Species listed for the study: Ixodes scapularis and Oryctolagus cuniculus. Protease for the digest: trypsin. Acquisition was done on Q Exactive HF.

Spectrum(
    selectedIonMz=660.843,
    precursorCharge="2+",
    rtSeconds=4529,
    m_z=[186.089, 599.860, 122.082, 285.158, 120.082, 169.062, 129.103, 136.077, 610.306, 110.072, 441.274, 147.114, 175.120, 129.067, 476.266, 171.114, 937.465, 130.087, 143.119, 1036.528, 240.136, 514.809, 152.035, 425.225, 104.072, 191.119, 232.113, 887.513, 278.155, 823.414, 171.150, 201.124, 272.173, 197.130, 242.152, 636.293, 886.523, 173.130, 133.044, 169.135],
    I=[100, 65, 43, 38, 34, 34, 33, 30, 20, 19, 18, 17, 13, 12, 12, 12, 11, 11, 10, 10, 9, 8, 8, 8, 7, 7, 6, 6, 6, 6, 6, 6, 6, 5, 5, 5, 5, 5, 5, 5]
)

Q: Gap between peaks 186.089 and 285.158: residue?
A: The spacing comes out at 99.069. That corresponds to valine (V), residue mass 99.068.

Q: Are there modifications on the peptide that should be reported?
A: Modifications to report: none.

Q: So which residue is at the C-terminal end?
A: It is lysine (K).

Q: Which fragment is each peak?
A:
* 147.114 = y1
* 278.155 = y2
* 425.225 = y3
* 610.306 = y5
* 823.414 = y7
* 937.465 = y8
* 1036.528 = y9
* 186.089 = b2
* 285.158 = b3
* 129.103 = y1-H2O
* 130.087 = y1-NH3
* 169.062 = b2-NH3
* 120.082 = imm F

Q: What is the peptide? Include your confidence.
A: GQVVNNVGQFMK, secure, 99%